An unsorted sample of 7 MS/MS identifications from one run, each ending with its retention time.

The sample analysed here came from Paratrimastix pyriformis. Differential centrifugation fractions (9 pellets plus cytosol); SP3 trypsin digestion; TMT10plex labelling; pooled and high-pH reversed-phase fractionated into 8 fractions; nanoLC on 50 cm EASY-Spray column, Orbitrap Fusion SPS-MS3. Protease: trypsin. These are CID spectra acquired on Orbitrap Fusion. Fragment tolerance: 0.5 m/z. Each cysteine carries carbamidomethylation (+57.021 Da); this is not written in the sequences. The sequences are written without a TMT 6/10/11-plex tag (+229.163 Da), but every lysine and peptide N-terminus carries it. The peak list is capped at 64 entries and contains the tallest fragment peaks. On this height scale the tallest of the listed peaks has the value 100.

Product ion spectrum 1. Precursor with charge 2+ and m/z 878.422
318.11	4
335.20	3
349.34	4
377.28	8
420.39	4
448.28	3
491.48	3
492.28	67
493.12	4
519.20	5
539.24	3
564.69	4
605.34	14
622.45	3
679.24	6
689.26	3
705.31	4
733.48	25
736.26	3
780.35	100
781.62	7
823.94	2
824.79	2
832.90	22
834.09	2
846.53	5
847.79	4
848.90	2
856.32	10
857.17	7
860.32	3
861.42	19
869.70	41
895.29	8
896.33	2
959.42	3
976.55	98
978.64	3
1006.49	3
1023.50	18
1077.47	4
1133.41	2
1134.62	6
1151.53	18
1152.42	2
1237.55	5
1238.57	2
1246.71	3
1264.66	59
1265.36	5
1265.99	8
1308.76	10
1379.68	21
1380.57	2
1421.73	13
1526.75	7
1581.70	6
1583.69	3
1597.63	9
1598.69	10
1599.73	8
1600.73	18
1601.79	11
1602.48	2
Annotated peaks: y6 (780.35), b6 (976.55), b2 (492.28), y10 (1264.66), parent-H2O 2+ (869.70), b4 (733.48), y11 (1379.68), b5 (861.42), y8 (1023.50), y9 (1151.53), b3 (605.34), b10 (1421.73), b9 (1308.76), y7 (895.29), b1 (377.28), b11 (1581.70), y5 (679.24), b8 (1237.55), y4 (519.20), a1 (349.34), b2 M+1 (493.12), b7 (1077.47), y2-NH3 (318.11), b6-NH3 (959.42), y2 (335.20), y3 (448.28), y8-NH3 (1006.49), y10-H2O (1246.71), y11 M+1 (1380.57), y9 M+1 (1152.42), b8 M+1 (1238.57), y7 M+1 (896.33)
Proposed peptides:
  FDLQQDTCAICR (prob. 0.99)
tR = 97.8 min

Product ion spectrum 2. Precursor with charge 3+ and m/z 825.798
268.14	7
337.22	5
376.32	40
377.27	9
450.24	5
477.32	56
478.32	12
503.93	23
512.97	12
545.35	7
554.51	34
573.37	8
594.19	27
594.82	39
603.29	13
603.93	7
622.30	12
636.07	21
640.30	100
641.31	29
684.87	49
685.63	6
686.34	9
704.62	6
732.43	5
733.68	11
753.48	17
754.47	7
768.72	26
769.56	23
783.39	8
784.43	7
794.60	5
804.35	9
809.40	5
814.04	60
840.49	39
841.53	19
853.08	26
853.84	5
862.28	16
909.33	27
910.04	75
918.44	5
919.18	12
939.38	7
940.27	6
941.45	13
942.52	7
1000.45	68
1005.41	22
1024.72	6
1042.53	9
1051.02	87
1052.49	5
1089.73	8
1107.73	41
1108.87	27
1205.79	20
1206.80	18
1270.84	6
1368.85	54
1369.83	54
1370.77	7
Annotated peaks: y3 (640.30), b17 2+ (1051.02), b16 2+ (1000.45), y2 (477.32), b10 (1368.85), b10 M+1 (1369.83), b10 2+ (684.87), y8 (1107.73), y1 (376.32), y5 or b6 (840.49), y8 2+ (554.51), y3 M+1 (641.31), y8 M+1 (1108.87), b14-H2O 2+ (853.08), y9 2+ (636.07), b9 (1205.79), b9 M+1 (1206.80), y4 (753.48), b14 2+ (862.28), b9 2+ (603.29), b7 (941.45), y3-H2O (622.30), y2 M+1 (478.32), b11 2+ (733.68), b8 (1042.53), y1 M+1 (377.27), y8-H2O (1089.73), b5 (783.39), b3 (573.37), b7 M+1 (942.52), y4 M+1 (754.47), a3 (545.35), y9 (1270.84), b8-H2O (1024.72), b15 2+ (918.44)
Proposed peptides:
  LTEPIGTTYYPAVSLYTK (prob. 0.99)
tR = 136.4 min

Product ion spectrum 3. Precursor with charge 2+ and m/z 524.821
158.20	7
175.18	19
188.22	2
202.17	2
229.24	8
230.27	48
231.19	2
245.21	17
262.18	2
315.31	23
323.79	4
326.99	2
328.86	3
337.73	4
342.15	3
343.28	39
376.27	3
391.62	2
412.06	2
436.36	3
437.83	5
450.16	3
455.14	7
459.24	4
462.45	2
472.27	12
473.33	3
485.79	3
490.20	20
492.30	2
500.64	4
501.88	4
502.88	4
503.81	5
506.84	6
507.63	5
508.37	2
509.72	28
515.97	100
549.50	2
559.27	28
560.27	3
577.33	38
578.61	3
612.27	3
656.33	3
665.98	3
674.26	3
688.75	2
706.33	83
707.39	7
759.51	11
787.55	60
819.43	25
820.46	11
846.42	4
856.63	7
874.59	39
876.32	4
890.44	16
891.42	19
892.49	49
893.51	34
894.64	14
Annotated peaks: parent-H2O 2+ (515.97), y6 (706.33), b5 (787.55), b6 (874.59), b1 (343.28), b3 (577.33), y5 (559.27), a1 (315.31), b2 (490.20), y1 (175.18), y2-NH3 (245.21), y4 or b2-H2O (472.27), a5 (759.51), y6 M+1 (707.39), b4-H2O (656.33), y5 M+1 (560.27), y2 (262.18)
Proposed peptides:
  IFSPISR (prob. 0.99)
tR = 91.0 min

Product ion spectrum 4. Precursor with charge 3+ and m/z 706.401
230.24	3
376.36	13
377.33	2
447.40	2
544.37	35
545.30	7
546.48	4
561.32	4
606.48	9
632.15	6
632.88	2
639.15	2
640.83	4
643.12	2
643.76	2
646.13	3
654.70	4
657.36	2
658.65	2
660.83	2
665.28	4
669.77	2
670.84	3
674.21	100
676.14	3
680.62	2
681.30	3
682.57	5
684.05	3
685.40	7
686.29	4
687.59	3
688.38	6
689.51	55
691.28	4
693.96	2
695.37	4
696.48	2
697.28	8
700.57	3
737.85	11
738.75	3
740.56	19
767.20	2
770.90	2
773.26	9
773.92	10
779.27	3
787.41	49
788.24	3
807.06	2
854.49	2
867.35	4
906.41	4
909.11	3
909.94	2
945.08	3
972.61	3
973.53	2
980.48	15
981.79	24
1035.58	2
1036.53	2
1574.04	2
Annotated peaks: b8 2+ (689.51), b10 2+ (787.41), y3 (544.37), y5 (740.56), y1 (376.36), b9 2+ (737.85), y7 2+ or y12 3+ (606.48), y3 M+1 (545.30), b3 (561.32), b6 (906.41), y12 2+ (909.11), y6 (854.49), y2 (447.40), y1 M+1 (377.33)
Proposed peptides:
  AMEESEKNPVPAK (prob. 0.99)
tR = 69.0 min

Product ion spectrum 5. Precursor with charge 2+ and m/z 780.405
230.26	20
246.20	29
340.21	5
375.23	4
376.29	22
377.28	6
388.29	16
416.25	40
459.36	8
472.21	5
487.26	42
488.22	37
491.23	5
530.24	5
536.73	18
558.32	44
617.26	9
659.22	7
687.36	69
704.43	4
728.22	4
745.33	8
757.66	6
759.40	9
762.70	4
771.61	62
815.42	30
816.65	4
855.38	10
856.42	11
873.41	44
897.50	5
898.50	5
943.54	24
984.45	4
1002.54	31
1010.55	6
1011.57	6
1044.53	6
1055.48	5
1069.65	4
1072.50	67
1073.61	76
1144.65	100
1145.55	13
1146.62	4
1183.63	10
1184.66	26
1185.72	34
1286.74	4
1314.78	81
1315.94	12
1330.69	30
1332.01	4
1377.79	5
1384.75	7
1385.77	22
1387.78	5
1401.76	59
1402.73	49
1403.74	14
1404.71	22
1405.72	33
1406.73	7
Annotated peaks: y10 (1144.65), b9 (1314.78), y9 (1073.61), b4 (687.36), b7 (1072.50), parent-H2O 2+ (771.61), b3 (558.32), y7 (873.41), b2 (487.26), b1 (416.25), b8 (1185.72), y8 (1002.54), b5 (815.42), y2 (246.20), b6 (943.54), b10 (1385.77), a1 (388.29), y10 M+1 (1145.55), b9 M+1 (1315.94), y7-NH3 (856.42), y7-H2O (855.38), y5 (617.26), y6 (745.33), a2 (459.36), a7 (1044.53), a3 (530.24), y8-H2O (984.45), a9 (1286.74), y3 (375.23)
Proposed peptides:
  WAAEQQELEAR (prob. 0.99)
tR = 80.8 min

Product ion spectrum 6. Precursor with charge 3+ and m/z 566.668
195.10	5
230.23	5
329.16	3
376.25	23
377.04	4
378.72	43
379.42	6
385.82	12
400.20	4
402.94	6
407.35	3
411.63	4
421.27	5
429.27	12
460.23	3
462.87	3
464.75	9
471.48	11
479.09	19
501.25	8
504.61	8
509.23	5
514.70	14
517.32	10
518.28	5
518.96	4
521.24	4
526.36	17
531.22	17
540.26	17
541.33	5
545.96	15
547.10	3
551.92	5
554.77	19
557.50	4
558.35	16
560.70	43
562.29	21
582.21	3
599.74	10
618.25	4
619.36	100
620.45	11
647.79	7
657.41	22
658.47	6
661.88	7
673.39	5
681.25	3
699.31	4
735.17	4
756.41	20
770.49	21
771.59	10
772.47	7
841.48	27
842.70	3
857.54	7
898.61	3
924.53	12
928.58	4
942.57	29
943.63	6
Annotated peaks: y3 (619.36), y4 2+ (378.72), parent-H2O 3+ (560.70), b7 (942.57), b6 (841.48), y1 (376.25), b4 (657.41), y2 (562.29), b5 (770.49), y4 (756.41), b8 2+ (540.26), b7-H2O (924.53), y5 2+ (429.27), b5 2+ (385.82), y3 M+1 (620.45), b5 M+1 (771.59), y6 2+ (464.75), b10 2+ (661.88), y5 (857.54), b7 M+1 (943.63), b4 M+1 (658.47), b6 2+ (421.27), y6 (928.58), b2 (400.20), y7 2+ (521.24), y10 2+ (699.31)
Proposed peptides:
  AVAWIATHGWK (prob. 0.99)
tR = 105.7 min

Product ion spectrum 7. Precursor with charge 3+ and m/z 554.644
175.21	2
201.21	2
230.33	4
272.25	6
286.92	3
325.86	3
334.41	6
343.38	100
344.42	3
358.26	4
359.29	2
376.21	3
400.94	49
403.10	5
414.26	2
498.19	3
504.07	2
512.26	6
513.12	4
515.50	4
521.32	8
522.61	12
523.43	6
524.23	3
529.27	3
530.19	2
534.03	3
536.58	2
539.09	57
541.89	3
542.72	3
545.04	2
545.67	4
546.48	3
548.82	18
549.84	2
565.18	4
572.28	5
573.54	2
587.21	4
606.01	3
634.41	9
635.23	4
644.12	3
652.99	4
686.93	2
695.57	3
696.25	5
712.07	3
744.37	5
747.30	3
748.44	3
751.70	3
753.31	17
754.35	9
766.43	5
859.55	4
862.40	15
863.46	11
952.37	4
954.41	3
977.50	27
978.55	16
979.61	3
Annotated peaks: y6 2+ (343.38), y7 2+ (400.94), b6 (977.50), parent-H2O 3+ (548.82), b6 M+1 (978.55), b5 (862.40), b3 (634.41), b2 (521.32), y2 (272.25), b11 2+ (744.37), y5 (572.28), y11 2+ (652.99), b3 M+1 (635.23), b1 (358.26), y1 (175.21)
Proposed peptides:
  QYLLDDLGSRPR (prob. 0.99)
tR = 84.9 min